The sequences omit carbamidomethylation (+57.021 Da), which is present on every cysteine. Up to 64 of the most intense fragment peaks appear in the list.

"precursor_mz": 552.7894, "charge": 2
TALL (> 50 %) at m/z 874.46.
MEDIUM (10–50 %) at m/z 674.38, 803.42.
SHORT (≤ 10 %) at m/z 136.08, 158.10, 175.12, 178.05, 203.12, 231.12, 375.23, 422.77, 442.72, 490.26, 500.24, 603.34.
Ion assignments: [(175.12, "y1"), (203.12, "a2"), (231.12, "b2"), (375.23, "y3"), (490.26, "y4"), (603.34, "y5"), (674.38, "y6"), (803.42, "y7"), (874.46, "y8")]
Top candidate: MVAEALDISR
Assignment confidence: 0.99
Also possible: nothing close
Modified residues: none | Elemental formula: C46H81N13O16S | Precursor mass error: -0.2 ppm | Intensity explained: 94% | Backbone bonds with an ion: 7 of 9 | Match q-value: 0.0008 | Species: Homo sapiens | Measured neutral mass: 1103.564 Da | Residues whose order the peaks leave open: M1-V2, I8-S9

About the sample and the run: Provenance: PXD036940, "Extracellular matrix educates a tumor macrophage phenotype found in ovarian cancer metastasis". In terms of species, the sample is from Homo sapiens. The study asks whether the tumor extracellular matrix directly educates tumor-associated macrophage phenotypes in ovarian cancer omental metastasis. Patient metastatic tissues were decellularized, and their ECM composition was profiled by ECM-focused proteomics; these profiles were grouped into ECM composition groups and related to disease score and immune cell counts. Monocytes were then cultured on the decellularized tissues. Decellularized tissue sections; ECM enriched, solubilized in 8 M urea, reduced, alkylated, Lys-C and trypsin digested; label-free nanoUPLC-MS/MS (Orbitrap), Mascot search. The peptides result from digestion with trypsin. Mass spectrometer used: Q Exactive.